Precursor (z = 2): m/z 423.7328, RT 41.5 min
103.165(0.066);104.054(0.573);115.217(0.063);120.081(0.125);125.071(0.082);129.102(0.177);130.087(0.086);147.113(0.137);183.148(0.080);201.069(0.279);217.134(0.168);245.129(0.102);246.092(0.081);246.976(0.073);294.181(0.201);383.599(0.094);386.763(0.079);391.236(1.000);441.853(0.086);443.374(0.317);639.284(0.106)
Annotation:
y1 +K: 147.11
y2 +F: 294.18
y3 +P: 391.24
b2 +MN: 246.09
y1-H2O: 129.10
y1-NH3: 130.09
PF-CO internal: 217.13
PF internal: 245.13
immonium M: 104.05
immonium F: 120.08
Plausible peptides:
1) MNPIPFK (90%)
Mods: none | Mass error: +4.8 ppm | Explained intensity: 67% | Cleavages seen: 4 of 6 | Measured neutral mass: 845.451 Da

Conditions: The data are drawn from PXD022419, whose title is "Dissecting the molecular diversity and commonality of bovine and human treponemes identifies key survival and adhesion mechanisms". Conditions of this sample: material: cell pellet. The proteins had been digested by trypsin. Measured on Q Exactive.